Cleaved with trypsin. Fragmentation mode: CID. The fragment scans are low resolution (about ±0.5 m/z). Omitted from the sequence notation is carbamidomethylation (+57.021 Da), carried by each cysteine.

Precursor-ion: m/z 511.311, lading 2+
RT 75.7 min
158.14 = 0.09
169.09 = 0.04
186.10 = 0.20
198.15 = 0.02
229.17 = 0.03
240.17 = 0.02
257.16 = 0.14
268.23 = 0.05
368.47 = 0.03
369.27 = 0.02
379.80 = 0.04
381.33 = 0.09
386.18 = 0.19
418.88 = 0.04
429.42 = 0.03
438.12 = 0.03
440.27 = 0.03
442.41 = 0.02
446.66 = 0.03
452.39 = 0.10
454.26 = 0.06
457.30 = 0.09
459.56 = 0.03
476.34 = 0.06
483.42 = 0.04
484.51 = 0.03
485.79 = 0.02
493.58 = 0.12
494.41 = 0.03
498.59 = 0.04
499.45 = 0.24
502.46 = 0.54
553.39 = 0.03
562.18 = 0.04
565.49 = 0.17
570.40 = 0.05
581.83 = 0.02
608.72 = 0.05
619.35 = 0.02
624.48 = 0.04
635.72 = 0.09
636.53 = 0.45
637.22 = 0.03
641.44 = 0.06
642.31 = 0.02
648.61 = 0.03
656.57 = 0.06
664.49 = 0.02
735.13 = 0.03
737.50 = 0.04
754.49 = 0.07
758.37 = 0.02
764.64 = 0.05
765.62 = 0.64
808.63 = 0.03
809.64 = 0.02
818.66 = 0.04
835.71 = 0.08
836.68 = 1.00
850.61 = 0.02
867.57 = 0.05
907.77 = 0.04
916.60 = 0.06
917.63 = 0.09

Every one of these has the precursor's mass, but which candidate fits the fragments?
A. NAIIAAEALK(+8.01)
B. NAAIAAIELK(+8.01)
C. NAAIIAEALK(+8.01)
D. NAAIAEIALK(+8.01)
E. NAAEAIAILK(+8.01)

Option E. How many b and y ions match? 9 for A, 11 for B, 11 for C, 13 for D and 18 for E.

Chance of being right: 0.99
Explained peaks: y(2) = 268.23 | y(3) = 381.33 | y(4) = 452.39 | y(5) = 565.49 | y(6) = 636.53 | y(7) = 765.62 | y(8) = 836.68 | y(8)^2 = 418.88 | b(2) = 186.10 | b(3) = 257.16 | b(4) = 386.18 | b(5) = 457.30 | b(6) = 570.40 | b(7) = 641.44 | b(8) = 754.49 | b(9) = 867.57 | y(8)-18 = 818.66 | b(2)-17 = 169.09 | b(3)-17 = 240.17 | b(5)-17 = 440.27 | b(6)-17 = 553.39 | b(8)-17 = 737.50 | b(9)-17 = 850.61 | a(2) = 158.14 | a(3) = 229.17 | prec-18^2 = 502.46 | b(7) 13C = 642.31